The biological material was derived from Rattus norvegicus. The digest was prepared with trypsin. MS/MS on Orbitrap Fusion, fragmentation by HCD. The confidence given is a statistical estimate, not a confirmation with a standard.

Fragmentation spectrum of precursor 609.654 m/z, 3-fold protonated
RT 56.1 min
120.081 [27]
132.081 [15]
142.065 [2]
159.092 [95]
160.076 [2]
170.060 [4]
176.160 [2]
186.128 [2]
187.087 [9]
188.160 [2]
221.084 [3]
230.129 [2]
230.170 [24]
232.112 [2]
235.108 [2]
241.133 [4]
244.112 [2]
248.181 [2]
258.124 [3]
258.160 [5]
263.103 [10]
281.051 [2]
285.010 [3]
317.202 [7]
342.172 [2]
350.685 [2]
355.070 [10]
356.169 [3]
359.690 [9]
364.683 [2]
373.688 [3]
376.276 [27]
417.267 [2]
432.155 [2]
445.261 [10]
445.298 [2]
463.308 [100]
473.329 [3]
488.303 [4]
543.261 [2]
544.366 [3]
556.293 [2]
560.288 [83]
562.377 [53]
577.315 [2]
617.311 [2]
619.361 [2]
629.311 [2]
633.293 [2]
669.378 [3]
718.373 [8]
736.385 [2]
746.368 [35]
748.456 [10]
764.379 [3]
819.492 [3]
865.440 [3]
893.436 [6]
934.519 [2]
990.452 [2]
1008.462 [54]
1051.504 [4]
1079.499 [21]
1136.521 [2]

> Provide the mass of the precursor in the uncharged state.
Neutral mass: 1825.940 Da; formula: (m/z − 1.00728) × 3.

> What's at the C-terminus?
K (lysine).

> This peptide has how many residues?
11 residues in total.

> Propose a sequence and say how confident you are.
* (+229.16)-SQDWFDAWVSK(+229.16) | secure

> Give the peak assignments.
376.276	y1
463.308	y2
562.377	y3
748.456	y4
819.492	y5
934.519	y6
317.202	b1
445.261	b2
560.288	b3
746.368	b4
893.436	b5
1008.462	b6
1079.499	b7
445.298	y2-H2O
544.366	y3-H2O
543.261	b3-NH3
990.452	b6-H2O
417.267	a2
718.373	a4
865.440	a5
1051.504	a7
230.129	internal-AW-CO
235.108	internal-FD-CO
258.124	internal-AW
263.103	internal-FD
120.081	imm. F
159.092	imm. W
230.170	intact tag